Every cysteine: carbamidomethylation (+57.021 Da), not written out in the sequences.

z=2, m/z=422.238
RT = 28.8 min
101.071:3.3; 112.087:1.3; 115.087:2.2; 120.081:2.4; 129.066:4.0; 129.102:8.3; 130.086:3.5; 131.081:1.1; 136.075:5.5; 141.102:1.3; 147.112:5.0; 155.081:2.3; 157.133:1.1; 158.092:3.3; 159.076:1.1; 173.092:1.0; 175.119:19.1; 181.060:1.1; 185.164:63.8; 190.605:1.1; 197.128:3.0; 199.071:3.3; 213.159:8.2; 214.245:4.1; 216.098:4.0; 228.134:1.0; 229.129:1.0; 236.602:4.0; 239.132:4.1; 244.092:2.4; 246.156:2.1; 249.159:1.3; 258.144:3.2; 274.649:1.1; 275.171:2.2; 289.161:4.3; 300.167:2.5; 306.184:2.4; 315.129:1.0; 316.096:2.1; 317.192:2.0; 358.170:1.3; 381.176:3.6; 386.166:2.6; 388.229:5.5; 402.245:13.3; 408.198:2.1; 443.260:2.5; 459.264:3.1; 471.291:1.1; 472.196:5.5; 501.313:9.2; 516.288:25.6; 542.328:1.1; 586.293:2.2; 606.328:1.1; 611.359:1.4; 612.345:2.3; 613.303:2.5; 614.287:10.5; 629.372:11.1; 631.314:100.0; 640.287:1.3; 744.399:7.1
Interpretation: VIDGAAAAR - 0.99
Mods: none
Monoisotopic mass: 842.4610 Da
Share of listed intensity explained: 66%
Bond coverage: 8 of 8
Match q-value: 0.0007
Fragment annotation: 101.071 = internal GA-CO | 112.087 = imm R-NH3 | 129.066 = internal GA | 158.092 = y1-NH3 | 175.119 = y1 | 185.164 = a2 | 213.159 = b2 | 229.129 = y2-NH3 | 244.092 = internal DGA | 246.156 = y2 | 300.167 = y3-NH3 | 315.129 = internal DGAA | 317.192 = y3 | 388.229 = y4 | 459.264 = y5 | 516.288 = y6 | 613.303 = y7-H2O | 614.287 = y7-NH3 | 631.314 = y7 | 744.399 = y8

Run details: enzyme=trypsin. Run on Q Exactive HF.